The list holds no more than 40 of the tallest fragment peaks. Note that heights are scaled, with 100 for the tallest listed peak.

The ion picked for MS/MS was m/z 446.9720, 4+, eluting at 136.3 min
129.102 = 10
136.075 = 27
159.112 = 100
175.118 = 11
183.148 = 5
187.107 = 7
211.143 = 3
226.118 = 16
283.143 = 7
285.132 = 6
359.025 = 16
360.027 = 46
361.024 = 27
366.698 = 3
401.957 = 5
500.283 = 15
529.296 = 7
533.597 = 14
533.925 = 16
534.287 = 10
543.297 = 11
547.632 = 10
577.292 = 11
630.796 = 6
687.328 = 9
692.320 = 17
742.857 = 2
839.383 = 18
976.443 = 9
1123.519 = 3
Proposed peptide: SVPQLHFHFDESVSR 99%
Modifications: none
Mass error: -3.0 ppm
Bond coverage: 9 of 14
From protein: Ribosome-binding factor A (rbfA, Q88DV8)
Observed mass: 1783.859 Da
Order not shown by the fragments: S1-V2, P3-Q4, E11-S14
Explained peaks:
159.11,a2
175.12,y1
187.11,b2
226.12,internal PQ
285.13,internal HF
533.60,y13+++
577.29,y5
630.80,y10++
687.33,y11++
692.32,y6
742.86,y12-NH3++
839.38,y7
976.44,y8
1123.52,y9

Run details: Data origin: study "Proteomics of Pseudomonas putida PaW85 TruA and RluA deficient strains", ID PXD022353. Taxonomy: Pseudomonas putida KT2440. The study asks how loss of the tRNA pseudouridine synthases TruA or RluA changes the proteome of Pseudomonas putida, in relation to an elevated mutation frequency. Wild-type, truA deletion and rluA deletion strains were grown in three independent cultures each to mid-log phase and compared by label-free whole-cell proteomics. Conditions of this sample: strain: PaW85 (KT2440 isogenic); material: whole cells; genotype: rluA deletion; medium: M9 glucose + casamino acids; time: mid-log phase. Digestion of the proteins employed trypsin. Run on LTQ Orbitrap XL.